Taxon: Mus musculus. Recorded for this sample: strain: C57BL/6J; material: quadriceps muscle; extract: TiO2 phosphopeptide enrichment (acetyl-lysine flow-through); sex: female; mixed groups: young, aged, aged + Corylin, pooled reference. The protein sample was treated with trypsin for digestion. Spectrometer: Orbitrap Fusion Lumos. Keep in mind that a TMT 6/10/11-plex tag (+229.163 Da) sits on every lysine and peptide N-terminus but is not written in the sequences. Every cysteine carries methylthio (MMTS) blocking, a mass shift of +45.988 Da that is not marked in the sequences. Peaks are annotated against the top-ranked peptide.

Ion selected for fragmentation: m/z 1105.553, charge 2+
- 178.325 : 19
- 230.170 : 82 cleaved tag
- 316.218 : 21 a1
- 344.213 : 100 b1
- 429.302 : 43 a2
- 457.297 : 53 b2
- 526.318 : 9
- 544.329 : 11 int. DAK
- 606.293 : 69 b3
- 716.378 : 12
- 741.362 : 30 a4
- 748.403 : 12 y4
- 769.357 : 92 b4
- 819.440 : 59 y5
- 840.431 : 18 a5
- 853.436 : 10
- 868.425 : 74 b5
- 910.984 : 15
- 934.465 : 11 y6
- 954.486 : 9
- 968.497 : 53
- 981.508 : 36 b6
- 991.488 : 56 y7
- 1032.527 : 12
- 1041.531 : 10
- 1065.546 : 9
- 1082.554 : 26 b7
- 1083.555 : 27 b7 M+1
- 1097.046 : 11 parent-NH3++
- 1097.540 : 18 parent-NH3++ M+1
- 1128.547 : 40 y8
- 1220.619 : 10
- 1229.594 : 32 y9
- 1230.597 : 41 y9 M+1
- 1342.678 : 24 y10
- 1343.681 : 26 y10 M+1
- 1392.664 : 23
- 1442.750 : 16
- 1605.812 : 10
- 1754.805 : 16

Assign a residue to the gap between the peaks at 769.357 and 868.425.
For a gap of 99.068, the match is valine (V), with residue mass 99.068.

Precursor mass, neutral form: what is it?
It comes to 2209.091 Da, via (m/z − 1.00728) × 2.

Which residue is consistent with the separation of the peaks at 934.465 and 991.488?
The peaks are 57.023 apart, matching glycine (G) with residue mass 57.021.

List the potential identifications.
NICYVITHGDAKDQE (0.95); NICYVITHGDAKQDE (0.05)
Two adjacent residues could be the other way round.

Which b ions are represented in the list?
b1, b2, b3, b4, b5, b6 and b7.

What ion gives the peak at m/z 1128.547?
m/z 1128.547 is assigned as y8, that is, the last 8 residues (HGDAKDQE), charge 1+.

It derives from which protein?
Myosin regulatory light chain 11 (Myl11, P97457), residues 155 to 169; it is shared, with other genes numbering 1.

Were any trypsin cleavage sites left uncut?
1, located after K12.